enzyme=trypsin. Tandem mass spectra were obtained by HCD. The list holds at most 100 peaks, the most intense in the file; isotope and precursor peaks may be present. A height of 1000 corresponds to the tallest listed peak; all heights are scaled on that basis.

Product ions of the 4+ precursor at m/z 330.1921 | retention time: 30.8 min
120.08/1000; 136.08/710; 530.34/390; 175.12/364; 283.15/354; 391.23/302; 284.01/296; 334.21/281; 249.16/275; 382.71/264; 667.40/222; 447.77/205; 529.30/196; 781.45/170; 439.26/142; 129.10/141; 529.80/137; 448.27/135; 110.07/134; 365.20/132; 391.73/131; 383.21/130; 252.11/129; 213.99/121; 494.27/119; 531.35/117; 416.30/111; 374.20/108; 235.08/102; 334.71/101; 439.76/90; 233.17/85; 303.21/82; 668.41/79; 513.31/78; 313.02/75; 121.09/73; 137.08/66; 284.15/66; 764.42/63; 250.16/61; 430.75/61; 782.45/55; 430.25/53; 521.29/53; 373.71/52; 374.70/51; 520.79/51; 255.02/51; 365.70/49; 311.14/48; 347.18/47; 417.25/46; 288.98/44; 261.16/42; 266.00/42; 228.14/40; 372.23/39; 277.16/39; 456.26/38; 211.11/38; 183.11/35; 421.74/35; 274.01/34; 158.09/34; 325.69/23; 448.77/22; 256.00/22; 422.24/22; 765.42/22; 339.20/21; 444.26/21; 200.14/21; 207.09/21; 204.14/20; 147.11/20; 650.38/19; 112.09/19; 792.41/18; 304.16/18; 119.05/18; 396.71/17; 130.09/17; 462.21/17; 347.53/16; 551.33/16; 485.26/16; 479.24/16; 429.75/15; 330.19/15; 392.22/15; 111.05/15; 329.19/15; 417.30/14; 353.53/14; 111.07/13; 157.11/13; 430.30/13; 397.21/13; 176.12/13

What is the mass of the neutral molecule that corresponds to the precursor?
With 1.00728 as the proton mass, (m/z − 1.00728) × 4 = 1316.739 Da.

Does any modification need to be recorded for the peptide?
None to report.

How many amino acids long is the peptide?
10 residues long.

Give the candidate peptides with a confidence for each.
IFYINHNIKR
Estimated probability: 99%

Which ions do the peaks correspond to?
y1 +R 175.12
y2 +K 303.21
y3 +I 416.30
y4 +N 530.34
y5 +H 667.40
y5++ 334.21
y6 +N 781.45
y6++ 391.23
y7++ +I 447.77
y8++ +Y 529.30
b2 +IF 261.16
y1-H2O 157.11
y1-NH3 158.09
y3-NH3++ 200.14
y4-NH3 513.31
y5-NH3 650.38
y6-NH3 764.42
y6-NH3++ 382.71
y7-NH3++ 439.26
y8-NH3++ 520.79
a2 233.17
precursor-H2O++++ 325.69
int IN 228.14
int YI-CO 249.16
int NH 252.11
int YI 277.16
int FY-CO 283.15
int FY 311.14
int INH 365.20
int INHN 479.24
imm. H 110.07
imm. R-NH3 112.09
imm. F 120.08
imm. Y 136.08
imm. F isotope 121.09
imm. Y isotope 137.08
y1 isotope 176.12
int YI-CO isotope 250.16
int FY-CO isotope 284.15
y5++ isotope 334.71
y6-NH3++ isotope 383.21
y6++ isotope 391.73
y7-NH3++ isotope 439.76
y7++ isotope 448.27
y7++ 2nd isotope 448.77
y8-NH3++ isotope 521.29
y8++ isotope 529.80
y4 isotope 531.35
y5 isotope 668.41
y6-NH3 isotope 765.42
y6 isotope 782.45